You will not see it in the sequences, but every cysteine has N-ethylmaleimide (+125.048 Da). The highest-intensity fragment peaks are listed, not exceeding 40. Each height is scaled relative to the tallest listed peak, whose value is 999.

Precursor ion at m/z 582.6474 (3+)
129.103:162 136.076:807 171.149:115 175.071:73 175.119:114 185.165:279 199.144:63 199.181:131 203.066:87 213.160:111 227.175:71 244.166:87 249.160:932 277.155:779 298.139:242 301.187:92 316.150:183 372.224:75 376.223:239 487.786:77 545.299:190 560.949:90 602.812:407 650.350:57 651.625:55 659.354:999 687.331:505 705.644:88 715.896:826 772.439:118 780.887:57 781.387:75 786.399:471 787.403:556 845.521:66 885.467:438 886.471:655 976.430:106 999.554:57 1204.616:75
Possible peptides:
1) DSIILDDESEKKVVR [0.99]
Modified residues: none
Calculated monoisotopic mass: 1744.9207 Da
Mass error: -0.2 ppm
Explained intensity: 37%
Bonds covered: 8 of 14
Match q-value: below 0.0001
Measured neutral mass: 1744.920 Da
Peak assignments:
129.103 162 unknown
136.076 807 unknown
171.149 115 int(VV-CO)
175.071 73 a2
175.119 114 y1
185.165 279 unknown
199.144 63 int(VV)
199.181 131 int(II-CO)
203.066 87 b2
213.160 111 unknown
227.175 71 int(II)
244.166 87 unknown
249.160 932 unknown
277.155 779 unknown
298.139 242 b3-H2O
301.187 92 unknown
316.150 183 b3
372.224 75 unknown
376.223 239 unknown
487.786 77 y8 2+
545.299 190 y9 2+
560.949 90 unknown
602.812 407 y10 2+
650.350 57 y11-H2O 2+
651.625 55 unknown
659.354 999 y11 2+
687.331 505 unknown
705.644 88 unknown
715.896 826 y12 2+
772.439 118 y13 2+
780.887 57 unknown
781.387 75 unknown
786.399 471 unknown
787.403 556 unknown
845.521 66 y7
885.467 438 unknown
886.471 655 unknown
976.430 106 unknown
999.554 57 unknown
1204.616 75 y10
Likely also present: YLVVGEEAGPK [z=2] - y2 = 244.166, b2 = 277.155, y3 = 301.187, y4 = 372.224, b3 = 376.223, y7 = 687.331, y8 = 786.399, y9 = 885.467

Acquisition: The sample comes from Drosophila melanogaster. The sample: strain: S2R+; material: cells; genotype: control knockdown (lacZ dsRNA). Proteins were digested with trypsin. Instrument and fragmentation method: Q Exactive Plus, HCD.